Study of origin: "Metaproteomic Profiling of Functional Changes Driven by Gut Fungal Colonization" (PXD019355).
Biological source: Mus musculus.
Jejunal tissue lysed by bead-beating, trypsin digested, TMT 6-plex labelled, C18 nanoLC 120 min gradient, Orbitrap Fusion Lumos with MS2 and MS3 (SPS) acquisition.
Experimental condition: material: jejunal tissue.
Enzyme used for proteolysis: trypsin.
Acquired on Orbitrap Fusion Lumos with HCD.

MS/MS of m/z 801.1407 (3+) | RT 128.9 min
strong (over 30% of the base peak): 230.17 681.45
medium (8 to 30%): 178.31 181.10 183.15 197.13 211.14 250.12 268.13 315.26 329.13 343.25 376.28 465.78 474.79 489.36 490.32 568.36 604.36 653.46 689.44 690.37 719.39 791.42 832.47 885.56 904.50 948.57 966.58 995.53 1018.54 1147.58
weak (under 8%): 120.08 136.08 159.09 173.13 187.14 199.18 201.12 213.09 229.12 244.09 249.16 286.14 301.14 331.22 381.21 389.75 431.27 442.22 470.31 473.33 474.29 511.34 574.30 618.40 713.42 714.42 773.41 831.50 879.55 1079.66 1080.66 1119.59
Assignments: y1 +K[+229.1629] 376.28, y2 +N 490.32, y3 +N 604.36, y4 +D 719.39, y5 +L 832.47, y6 +Y 995.53, b1 +[+229.1629]-L 343.25, b3 +PA 511.34, b4 +G 568.36, b5 +L 681.45, b7 +PT 879.55, b8 +S 966.58, b9 +L 1079.66, b8-H2O 948.57, a1 315.26, a5 653.46, int(SL-CO) 173.13, int(LP-CO) 183.15, int(SL) 201.12, int(LP) 211.14, int(LD) 229.12, int(PTS-H2O) 268.13, int(PTS) 286.14, Imm-Y 136.08, cleaved tag 230.17, b9 isotope 1080.66
Hits:
  [+229.1629]-LPAGLPTSLLTLYLDNNK[+229.1629]: 0.99
Molecular formula: C105[13C]8H187N23[15N]2O31
Calculated monoisotopic mass: 2400.4034 Da
Intensity explained: 58%
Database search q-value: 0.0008
Taxon: Mus musculus
Neutral mass: 2400.400 Da
Residues whose order the peaks leave open: P2-A3, P6-T7, L10-L12